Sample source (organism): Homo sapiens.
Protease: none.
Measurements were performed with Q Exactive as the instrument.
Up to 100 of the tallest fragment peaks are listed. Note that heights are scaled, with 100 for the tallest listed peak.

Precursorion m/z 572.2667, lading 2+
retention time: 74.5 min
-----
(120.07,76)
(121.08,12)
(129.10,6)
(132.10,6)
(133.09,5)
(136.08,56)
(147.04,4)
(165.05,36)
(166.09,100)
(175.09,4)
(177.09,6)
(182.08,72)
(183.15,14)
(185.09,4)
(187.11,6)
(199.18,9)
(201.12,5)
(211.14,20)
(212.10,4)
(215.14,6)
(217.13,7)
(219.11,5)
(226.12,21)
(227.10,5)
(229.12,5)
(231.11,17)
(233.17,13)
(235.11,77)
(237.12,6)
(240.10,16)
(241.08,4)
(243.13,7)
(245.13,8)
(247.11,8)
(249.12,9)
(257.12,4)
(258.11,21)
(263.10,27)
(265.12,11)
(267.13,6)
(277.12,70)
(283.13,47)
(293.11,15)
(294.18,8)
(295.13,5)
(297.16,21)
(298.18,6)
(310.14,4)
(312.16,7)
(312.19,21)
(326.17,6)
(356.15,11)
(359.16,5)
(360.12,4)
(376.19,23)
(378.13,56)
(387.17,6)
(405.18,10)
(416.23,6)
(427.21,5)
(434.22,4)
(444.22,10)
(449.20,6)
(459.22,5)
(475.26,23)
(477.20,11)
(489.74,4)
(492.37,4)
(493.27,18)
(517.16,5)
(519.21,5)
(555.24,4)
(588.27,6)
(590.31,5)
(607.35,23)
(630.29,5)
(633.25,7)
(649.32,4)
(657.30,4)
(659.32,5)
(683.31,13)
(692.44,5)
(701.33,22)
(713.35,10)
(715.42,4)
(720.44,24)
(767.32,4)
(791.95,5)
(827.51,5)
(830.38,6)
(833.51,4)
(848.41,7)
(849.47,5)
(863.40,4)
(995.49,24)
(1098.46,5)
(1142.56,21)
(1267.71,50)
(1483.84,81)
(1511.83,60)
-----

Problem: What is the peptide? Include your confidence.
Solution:
  DFDVSSPLTY	99%

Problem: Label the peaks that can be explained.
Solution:
136.08  immonium Y
182.08  y1
235.11  a2
263.10  b2
265.12  y2-H2O
283.13  y2
294.18  int(PLT-H2O)
298.18  int(SPL)
312.19  int(PLT)
360.12  b3-H2O
378.13  b3
449.20  a4
475.26  y4-H2O
477.20  b4
493.27  y4
633.25  b6-H2O
649.32  y6-H2O

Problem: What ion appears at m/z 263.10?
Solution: The ion b2 gives the peak at m/z 263.10; it corresponds to the first 2 residues (DF), charge 1+.

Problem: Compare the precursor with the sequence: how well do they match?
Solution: The computed m/z is 572.2639; the error is therefore +5.0 ppm.

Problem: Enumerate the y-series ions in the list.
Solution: y1, y2 and y4.

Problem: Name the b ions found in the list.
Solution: b2, b3 and b4.